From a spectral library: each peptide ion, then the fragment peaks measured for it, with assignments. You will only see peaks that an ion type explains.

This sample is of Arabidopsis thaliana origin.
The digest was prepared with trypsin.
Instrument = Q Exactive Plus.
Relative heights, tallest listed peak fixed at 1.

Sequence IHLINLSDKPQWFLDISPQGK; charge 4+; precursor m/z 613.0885
101.07: 0.08 = Imm-Q
110.07: 0.10 = Imm-H
120.08: 1.00 = Imm-F
129.10: 0.22 = y_1-H2O
147.11: 0.07 = y_1
159.09: 0.40 = Imm-W
173.13: 0.22 = int LS-CO
201.12: 0.22 = int LS
204.13: 0.12 = y_2
223.15: 0.07 = a_2
226.12: 0.32 = int PQ
229.12: 0.13 = int LD
251.15: 0.53 = b_2
315.17: 0.08 = y_3-NH3
364.23: 0.38 = b_3
412.20: 0.06 = int PQW
429.24: 0.65 = y_4
477.32: 0.14 = b_4
498.26: 0.06 = y_5-H2O
516.28: 0.42 = y_5
591.36: 0.20 = b_5
629.36: 0.17 = y_6
630.35: 0.11 = b_11²⁺
704.44: 0.14 = b_6
744.38: 0.38 = y_7
857.46: 0.22 = y_8
906.51: 0.07 = b_8
Confidence: 0.99

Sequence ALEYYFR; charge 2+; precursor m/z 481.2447
102.06: 0.08 = Imm-E
120.08: 0.35 = Imm-F
136.08: 0.42 = Imm-Y
157.13: 1.00 = a_2
158.09: 0.06 = y_1-NH3
175.12: 0.32 = y_1
185.13: 0.36 = b_2
215.14: 0.08 = int LE-CO
243.13: 0.06 = int LE
293.11: 0.04 = int EY
305.16: 0.09 = y_2-NH3
322.19: 0.13 = y_2
485.25: 0.20 = y_3
648.31: 0.42 = y_4
777.35: 0.69 = y_5
Confidence: 0.99

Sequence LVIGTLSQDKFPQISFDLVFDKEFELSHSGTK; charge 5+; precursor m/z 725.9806
120.08: 0.19 = Imm-F
129.10: 0.12 = y_1-H2O
171.11: 0.06 = int IG
185.16: 1.00 = a_2
201.12: 0.05 = int LS
213.16: 0.51 = b_2
226.12: 0.15 = int PQ
244.13: 0.05 = int DK
254.15: 0.13 = int IGT-H2O
272.16: 0.10 = int IGT
339.20: 0.04 = int PQI
350.13: 0.05 = int SFD
392.21: 0.06 = y_4
463.22: 0.05 = int ISFD
616.30: 0.09 = y_6
631.81: 0.04 = y_11²⁺
729.39: 0.07 = y_7
762.86: 0.11 = y_13²⁺
812.40: 0.09 = y_14²⁺
858.44: 0.05 = y_8
868.94: 0.07 = y_15²⁺
926.45: 0.11 = y_16²⁺
1000.00: 0.08 = y_17²⁺
1005.48: 0.09 = y_9
1010.50: 0.07 = y_26³⁺
1043.52: 0.19 = y_18²⁺
1100.04: 0.07 = y_19²⁺
1134.54: 0.06 = y_10
1212.59: 0.07 = y_21²⁺
Confidence: 0.99

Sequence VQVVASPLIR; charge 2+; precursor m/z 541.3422
101.07: 0.05 = Imm-Q
175.12: 0.17 = y_1
183.15: 0.06 = int PL-CO
200.14: 0.10 = a_2
211.11: 0.26 = b_2-NH3
211.14: 0.09 = int PL
228.13: 1.00 = b_2
310.17: 0.05 = b_3-NH3
327.20: 0.20 = b_3
481.31: 0.04 = y_4-NH3
498.34: 0.08 = y_4
585.37: 0.14 = y_5
656.40: 0.39 = y_6
755.48: 0.59 = y_7
854.54: 0.82 = y_8
965.58: 0.06 = y_9-NH3
Confidence: 0.99